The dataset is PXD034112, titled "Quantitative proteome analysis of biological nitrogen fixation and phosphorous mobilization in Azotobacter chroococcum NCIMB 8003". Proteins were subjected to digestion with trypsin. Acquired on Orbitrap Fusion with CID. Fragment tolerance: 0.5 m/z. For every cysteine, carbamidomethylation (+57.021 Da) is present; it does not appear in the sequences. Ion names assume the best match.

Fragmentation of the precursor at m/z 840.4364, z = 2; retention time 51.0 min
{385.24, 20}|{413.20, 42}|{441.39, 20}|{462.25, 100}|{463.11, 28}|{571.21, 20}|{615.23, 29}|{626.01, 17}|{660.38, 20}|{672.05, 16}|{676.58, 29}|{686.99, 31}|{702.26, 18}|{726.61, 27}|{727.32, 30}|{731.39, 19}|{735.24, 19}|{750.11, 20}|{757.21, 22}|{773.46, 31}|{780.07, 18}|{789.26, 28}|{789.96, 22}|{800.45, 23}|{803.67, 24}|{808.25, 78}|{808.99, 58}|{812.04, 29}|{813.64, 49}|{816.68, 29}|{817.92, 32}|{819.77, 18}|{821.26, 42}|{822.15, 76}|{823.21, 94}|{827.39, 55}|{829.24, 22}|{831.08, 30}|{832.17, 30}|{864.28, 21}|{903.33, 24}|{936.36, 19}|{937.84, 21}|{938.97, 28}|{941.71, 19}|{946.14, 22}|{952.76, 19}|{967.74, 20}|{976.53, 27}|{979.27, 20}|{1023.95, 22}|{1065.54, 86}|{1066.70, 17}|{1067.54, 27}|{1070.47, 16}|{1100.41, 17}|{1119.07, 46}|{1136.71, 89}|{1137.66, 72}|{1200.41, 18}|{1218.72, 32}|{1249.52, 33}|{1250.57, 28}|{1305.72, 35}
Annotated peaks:
b4-18 413.20
y4 462.25
y4 isotope 463.11
b6 615.23
y6 676.58
b7 702.26
parent-18(2+) 831.08
y8 864.28
y10 1065.54
y10 isotope 1066.70
y11 1136.71
y11 isotope 1137.66
b12 1218.72
y12 1249.52
y12 isotope 1250.57
b13 1305.72
Match: EDSVIASNTSTISISR (prob. 0.99)
Calculated monoisotopic mass: 1678.8374 Da
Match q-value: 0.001
Precursor neutral mass: 1678.858 Da
Order not fixed by the main ion series: E1-V4, T9-S10, T11-I12, I14-R16